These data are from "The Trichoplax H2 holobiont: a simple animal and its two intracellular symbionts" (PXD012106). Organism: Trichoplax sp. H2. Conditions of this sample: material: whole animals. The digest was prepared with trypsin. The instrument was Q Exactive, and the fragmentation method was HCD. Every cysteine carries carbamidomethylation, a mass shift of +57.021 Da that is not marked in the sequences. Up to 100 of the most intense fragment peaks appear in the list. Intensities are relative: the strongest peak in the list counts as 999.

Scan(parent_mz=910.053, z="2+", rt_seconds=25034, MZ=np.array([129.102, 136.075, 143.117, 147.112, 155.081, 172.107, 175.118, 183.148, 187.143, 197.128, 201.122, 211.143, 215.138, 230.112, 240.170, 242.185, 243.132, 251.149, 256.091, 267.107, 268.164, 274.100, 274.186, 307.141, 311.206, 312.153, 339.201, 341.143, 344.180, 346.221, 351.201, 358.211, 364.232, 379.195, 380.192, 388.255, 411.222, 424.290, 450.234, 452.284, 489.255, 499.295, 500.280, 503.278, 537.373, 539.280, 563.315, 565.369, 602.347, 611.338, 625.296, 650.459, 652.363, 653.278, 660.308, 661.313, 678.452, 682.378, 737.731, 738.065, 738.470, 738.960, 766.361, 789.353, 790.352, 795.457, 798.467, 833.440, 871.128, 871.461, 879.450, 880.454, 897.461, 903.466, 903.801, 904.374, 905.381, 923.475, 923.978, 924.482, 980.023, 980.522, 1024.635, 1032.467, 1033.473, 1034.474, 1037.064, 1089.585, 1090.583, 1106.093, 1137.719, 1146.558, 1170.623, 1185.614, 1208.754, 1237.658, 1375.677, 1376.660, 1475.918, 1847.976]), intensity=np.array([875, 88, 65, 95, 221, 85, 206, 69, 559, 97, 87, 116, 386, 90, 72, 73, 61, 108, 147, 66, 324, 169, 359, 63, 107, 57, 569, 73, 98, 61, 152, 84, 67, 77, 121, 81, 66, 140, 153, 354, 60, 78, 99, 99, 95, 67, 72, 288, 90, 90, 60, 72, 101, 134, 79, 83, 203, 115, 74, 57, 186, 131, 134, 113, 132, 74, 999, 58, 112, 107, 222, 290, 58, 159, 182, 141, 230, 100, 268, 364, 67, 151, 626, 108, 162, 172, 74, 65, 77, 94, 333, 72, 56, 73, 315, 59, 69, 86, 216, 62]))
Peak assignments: 147.112 (y1 +K) | 388.255 (y3 +QI) | 503.278 (y4 +D) | 602.347 (y5 +V) | 798.467 (y7 +PV) | 1024.635 (y9 +LL) | 1137.719 (y10 +I) | 1208.754 (y11 +A) | 1475.918 (y14 +PGL) | 215.138 (b2 +TL) | 344.180 (b3 +E) | 611.338 (b6 +PGL) | 682.378 (b7 +A) | 795.457 (b8 +I) | 129.102 (y1-H2O) | 242.185 (y2-H2O) | 197.128 (b2-H2O) | 187.143 (a2) | 268.164 (int(PGL)) | 339.201 (int(PGLA)) | 411.222 (int(PVVD)) | 452.284 (int(PGLAI)) | 539.280 (int(PVVDQ)) | 565.369 (int(PGLAIL)) | 652.363 (int(PVVDQI))
Proposed peptide: TLEPGLAILLPVVDQIK, probability 99%
Modified residues: none
Formula: C85H147N19O24
Theoretical neutral mass: 1818.0866 Da
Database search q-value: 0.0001
Protein: Band 7 domain-containing protein (TRIADDRAFT_54715, B3RSS8)
Precursor neutral mass: 1818.091 Da
Probable co-eluting peptide: DGTIEHLLPLFLTQLKDECPEVR, charge 3, m/z 908.47; its peaks: 175.118 (y1) | 274.100 (b3) | 274.186 (y2) | 500.280 (y4) | 660.308 (y5) | 789.353 (y6) | 879.450 (b8) | 904.374 (y7) | 1032.467 (y8) | 1089.585 (b10)